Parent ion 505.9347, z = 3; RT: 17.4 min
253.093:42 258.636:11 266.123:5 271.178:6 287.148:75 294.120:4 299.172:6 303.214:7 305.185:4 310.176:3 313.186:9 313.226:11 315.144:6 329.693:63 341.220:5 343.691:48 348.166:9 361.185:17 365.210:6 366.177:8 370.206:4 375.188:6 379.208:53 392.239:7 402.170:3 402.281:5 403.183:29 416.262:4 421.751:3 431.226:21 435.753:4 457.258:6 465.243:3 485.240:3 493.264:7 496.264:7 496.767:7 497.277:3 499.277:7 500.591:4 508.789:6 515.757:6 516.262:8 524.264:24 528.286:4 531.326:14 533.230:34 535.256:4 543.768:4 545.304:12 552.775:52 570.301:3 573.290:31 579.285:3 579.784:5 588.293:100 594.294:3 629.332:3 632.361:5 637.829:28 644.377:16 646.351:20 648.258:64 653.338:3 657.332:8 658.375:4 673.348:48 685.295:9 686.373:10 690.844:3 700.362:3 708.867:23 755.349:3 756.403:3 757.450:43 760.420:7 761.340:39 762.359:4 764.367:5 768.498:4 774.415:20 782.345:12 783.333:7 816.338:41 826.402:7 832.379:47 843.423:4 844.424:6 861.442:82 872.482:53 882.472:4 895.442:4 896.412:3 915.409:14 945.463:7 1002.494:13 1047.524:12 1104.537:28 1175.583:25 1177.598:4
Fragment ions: {"y2 +KR": 303.214, "y3 +V": 402.281, "y4 +E": 531.326, "y5 +D": 646.351, "y6 +Q": 774.415, "y7 +S": 861.442, "y7^2": 431.226, "y8 +W": 1047.524, "y8^2": 524.264, "y9 +G": 1104.537, "y9^2": 552.775, "y10 +A": 1175.583, "y10^2": 588.293, "y11^2 +V": 637.829, "y12^2 +A": 673.348, "y13^2 +A": 708.867, "b4": 341.220, "y5-17": 629.332, "y6-18": 756.403, "y7-18": 843.423, "y7-17": 844.424, "y8-17^2": 515.757, "y9-18^2": 543.768, "y10-18^2": 579.285, "y10-17^2": 579.784, "y13-17^2": 700.362, "a4": 313.226, "internal-AVAG": 299.172, "internal-AAVA": 313.186, "internal-AGW": 315.144}
What it could be:
- VAAVAGWSQDEVKR | secure, 99%
Mods: none | Calculated monoisotopic mass: 1514.7841 Da | Error: -1.2 ppm | Matched intensity: 37% | Source protein: Phasin family protein (MXAN_3080, Q1D7U0) | Location: 43-56 | Protein's organism: Myxococcus xanthus | Precursor neutral mass: 1514.782 Da
Likely co-fragmented peptide: HGAHLGIALDGDADR (3+), giving b3 266.123, y3 361.185, b4 403.183, y5 533.230, b6 573.290, y6 648.258, b7 686.373, y7 761.340, y8 832.379, y9 945.463

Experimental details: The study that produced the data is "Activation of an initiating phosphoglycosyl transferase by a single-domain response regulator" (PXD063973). Source organism: Myxococcus xanthus DK 1622. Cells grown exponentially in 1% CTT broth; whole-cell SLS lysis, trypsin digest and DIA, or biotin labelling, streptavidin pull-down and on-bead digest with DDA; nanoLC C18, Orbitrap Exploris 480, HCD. The sample: strain: DK1622 background; material: cells. Enzymatic digestion was performed using trypsin. Data were collected with HCD fragmentation on Orbitrap Exploris 480.